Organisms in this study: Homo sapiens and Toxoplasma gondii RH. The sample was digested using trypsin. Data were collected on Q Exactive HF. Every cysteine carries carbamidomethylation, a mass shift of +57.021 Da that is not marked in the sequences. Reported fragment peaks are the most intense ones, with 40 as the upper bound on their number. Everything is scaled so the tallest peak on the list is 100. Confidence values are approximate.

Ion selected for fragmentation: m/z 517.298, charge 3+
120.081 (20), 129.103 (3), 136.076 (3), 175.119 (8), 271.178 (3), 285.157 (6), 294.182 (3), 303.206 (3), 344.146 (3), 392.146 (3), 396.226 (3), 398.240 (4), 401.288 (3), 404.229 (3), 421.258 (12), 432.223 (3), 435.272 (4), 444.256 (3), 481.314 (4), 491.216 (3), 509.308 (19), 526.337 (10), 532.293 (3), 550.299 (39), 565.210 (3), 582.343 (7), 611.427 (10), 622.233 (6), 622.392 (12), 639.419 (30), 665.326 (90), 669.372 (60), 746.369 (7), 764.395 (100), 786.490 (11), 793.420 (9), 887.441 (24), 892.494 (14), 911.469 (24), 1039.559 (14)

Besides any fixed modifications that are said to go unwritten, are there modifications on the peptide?
The answer is no.

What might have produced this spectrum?
KIIGNLFVDEFVR, 0.99

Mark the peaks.
120.081 immonium F, 175.119 y1, 285.157 internal IGN, 344.146 internal VDE, 392.146 internal DEF, 398.240 internal IIGN, 404.229 y3-NH3, 421.258 y3, 432.223 internal GNLF, 491.216 internal FVDE, 509.308 b5-NH3, 526.337 b5, 532.293 y4-H2O, 550.299 y4, 611.427 a6, 622.392 b6-NH3, 639.419 b6, 665.326 y5, 764.395 y6, 786.490 b7, 911.469 y7

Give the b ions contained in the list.
b5, b6 and b7.